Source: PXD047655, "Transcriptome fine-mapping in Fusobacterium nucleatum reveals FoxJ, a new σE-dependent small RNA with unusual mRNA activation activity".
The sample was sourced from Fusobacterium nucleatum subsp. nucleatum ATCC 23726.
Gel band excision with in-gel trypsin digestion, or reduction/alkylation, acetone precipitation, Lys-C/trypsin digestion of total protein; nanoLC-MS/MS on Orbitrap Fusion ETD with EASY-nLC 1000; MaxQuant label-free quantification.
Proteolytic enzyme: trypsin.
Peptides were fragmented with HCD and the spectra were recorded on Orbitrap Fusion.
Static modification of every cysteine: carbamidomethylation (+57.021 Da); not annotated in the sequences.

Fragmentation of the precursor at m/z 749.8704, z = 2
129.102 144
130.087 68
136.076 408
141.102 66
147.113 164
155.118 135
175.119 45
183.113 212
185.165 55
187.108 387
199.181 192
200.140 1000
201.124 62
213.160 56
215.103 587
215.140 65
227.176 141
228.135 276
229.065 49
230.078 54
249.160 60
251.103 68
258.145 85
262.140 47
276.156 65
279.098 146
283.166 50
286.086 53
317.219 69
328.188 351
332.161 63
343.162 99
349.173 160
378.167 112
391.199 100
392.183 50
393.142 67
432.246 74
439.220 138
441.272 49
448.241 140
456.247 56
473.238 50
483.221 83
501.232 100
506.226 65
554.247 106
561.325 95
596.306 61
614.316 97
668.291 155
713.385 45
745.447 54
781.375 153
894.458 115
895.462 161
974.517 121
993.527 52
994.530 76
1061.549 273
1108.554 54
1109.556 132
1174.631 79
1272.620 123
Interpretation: NLYDVLLNDYEK (confidence 90%)
PTMs: none; Share of listed intensity explained: 46%; Bond coverage: 10 of 11; Protein: Metal-dependent carboxypeptidase (taq, D5RE17); Protein's organism: Fusobacterium nucleatum
Peak annotations:
| m/z | ion |
|---|---|
| 129.102 | y1-18 |
| 130.087 | y1-17 |
| 136.076 | immonium Y |
| 147.113 | y1 |
| 200.140 | a2 |
| 228.135 | b2 |
| 258.145 | y2-18 |
| 276.156 | y2 |
| 328.188 | internal DVL |
| 343.162 | internal LND |
| 378.167 | internal YDV |
| 391.199 | b3 |
| 392.183 | internal LYD |
| 393.142 | internal NDY |
| 439.220 | y3 |
| 441.272 | internal DVLL |
| 456.247 | internal LLND |
| 506.226 | b4 |
| 554.247 | y4 |
| 668.291 | y5 |
| 781.375 | y6 |
| 894.458 | y7 |
| 993.527 | y8 |
| 1108.554 | y9 |